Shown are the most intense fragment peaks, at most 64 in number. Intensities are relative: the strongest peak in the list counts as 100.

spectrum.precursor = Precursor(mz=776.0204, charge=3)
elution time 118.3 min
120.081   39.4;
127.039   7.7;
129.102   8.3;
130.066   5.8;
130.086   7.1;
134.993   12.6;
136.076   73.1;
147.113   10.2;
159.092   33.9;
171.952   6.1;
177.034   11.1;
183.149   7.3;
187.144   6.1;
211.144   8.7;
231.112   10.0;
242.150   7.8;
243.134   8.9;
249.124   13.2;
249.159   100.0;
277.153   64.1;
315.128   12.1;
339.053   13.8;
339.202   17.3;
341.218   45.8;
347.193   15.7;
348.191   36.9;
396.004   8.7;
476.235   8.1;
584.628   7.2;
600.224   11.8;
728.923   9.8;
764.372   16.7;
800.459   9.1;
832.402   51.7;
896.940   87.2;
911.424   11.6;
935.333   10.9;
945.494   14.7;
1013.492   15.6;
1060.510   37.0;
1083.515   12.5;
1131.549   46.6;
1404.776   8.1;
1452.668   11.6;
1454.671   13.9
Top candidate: EFEETMDALQADIDQLEAEK isolated at M+1 (probable, 90%)
PTMs: none
Protein's organism: Homo sapiens
Measured neutral mass: 2325.039 Da (M+1 peak)
Order taken from the database: E1-Q10, D14-L16, A18-E19
Explained peaks:
120.081: Imm-F
129.102: y1-H2O
130.066: y2-NH3(2+)
130.086: y1-NH3
147.113: y1
249.124: a2
315.128: internal-QAD
347.193: y3
476.235: y4
832.402: y7
935.333: b8-H2O
945.494: y8
1060.510: y9
1131.549: y10

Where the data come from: The sample under study is from Homo sapiens. Digestion: trypsin. Fragmentation: HCD.